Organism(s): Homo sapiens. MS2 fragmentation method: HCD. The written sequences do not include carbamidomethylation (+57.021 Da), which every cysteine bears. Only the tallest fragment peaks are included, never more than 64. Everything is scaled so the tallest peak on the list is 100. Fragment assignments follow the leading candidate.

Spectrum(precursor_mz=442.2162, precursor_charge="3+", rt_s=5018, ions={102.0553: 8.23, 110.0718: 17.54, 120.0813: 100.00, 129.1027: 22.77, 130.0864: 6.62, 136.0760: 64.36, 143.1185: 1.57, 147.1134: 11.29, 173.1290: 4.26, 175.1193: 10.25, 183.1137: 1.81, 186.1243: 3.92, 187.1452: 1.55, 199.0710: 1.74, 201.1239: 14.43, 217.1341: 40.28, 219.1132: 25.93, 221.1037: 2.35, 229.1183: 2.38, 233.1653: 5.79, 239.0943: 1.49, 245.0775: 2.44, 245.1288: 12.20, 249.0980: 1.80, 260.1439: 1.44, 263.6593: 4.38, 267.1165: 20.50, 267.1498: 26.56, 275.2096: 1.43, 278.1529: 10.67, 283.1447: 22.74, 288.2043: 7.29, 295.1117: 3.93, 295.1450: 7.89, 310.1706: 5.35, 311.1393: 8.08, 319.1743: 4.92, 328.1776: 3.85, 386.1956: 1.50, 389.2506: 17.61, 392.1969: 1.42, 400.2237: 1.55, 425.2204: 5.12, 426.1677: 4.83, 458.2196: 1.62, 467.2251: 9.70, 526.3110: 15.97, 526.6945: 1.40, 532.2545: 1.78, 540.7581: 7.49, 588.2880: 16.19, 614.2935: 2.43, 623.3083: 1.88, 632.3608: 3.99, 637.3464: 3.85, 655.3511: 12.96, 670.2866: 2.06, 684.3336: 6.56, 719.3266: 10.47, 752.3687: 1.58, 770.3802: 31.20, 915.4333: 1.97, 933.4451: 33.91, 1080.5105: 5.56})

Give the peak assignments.
102.0553 is immonium E, 110.0718 is immonium H, 120.0813 is immonium F, 136.0760 is immonium Y, 175.1193 is y1, 186.1243 is y3-H2O^2, 217.1341 is a2, 245.0775 is int. DE, 245.1288 is b2, 263.6593 is y4^2, 267.1498 is int. FF-CO, 283.1447 is int. FY-CO, 288.2043 is y2, 295.1450 is int. FF, 311.1393 is int. FY, 319.1743 is y5-H2O^2, 328.1776 is y5^2, 389.2506 is y3, 392.1969 is b3, 426.1677 is int. FYD, 458.2196 is y7-H2O^2, 467.2251 is y7^2, 526.3110 is y4, 540.7581 is y8^2, 614.2935 is y9^2, 637.3464 is y5-H2O, 655.3511 is y5, 670.2866 is b5, 752.3687 is y6-H2O, 770.3802 is y6, 915.4333 is y7-H2O, 933.4451 is y7, 1080.5105 is y8

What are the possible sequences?
PFFYDEHTLR (confidence 99%)

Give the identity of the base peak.
That's immonium F at m/z 120.0813, in other words the immonium ion of phenylalanine.

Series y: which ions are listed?
y1, y2, y3, y4, y5, y6, y7, y8 and y9.

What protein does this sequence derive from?
FXYD domain-containing ion transport regulator 5 (FXYD5, Q96DB9), residues 134 to 143.